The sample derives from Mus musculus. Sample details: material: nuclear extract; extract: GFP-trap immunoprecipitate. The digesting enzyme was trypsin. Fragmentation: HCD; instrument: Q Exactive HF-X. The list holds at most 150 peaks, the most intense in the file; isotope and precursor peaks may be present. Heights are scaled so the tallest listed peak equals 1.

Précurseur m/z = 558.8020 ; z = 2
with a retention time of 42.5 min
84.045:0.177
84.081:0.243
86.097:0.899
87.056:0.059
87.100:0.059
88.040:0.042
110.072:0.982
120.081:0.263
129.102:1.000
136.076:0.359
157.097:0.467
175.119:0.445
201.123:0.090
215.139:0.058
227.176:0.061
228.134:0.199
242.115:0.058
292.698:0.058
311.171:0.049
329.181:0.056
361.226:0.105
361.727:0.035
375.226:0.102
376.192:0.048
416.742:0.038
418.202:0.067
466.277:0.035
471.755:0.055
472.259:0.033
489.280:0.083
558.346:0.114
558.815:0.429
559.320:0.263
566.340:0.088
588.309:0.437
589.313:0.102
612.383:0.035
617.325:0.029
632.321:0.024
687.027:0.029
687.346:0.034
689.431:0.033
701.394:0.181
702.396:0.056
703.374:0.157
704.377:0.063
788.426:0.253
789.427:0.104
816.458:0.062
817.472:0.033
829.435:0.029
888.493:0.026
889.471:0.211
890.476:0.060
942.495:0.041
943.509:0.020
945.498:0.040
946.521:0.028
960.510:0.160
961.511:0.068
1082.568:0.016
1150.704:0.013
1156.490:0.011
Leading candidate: GVATSLGLNER (confidence 0.99)
Modifications: none
Formula: C46H81N15O17
Calculated mass: 1115.5935 Da
Precursor mass error: -3.6 ppm
Explained intensity: 56%
Backbone bonds with an ion: 7 of 10
Protein's organism: Mus musculus
Precursor neutral mass: 1115.589 Da
What each peak is:
- a2, 129.102
- Imm-L/I, 86.097
- b2, 157.097
- y1, 175.119
- y5, 588.309
- y7, 788.426
- y8, 889.471
- b3, 228.134
- y6, 701.394
- Imm-E-H2O, 84.045
- y9, 960.510
- y7+i, 789.427
- y5+i, 589.313
- internal-SL, 201.123
- y9+i, 961.511
- y3, 418.202
- y8+i, 890.476
- Imm-L/I+i, 87.100
- Imm-N, 87.056
- b4, 329.181
- y6+i, 702.396
- y9-H2O²⁺, 471.755
- b4-H2O, 311.171
- b10, 942.495
- y9-H2O²⁺+i, 472.259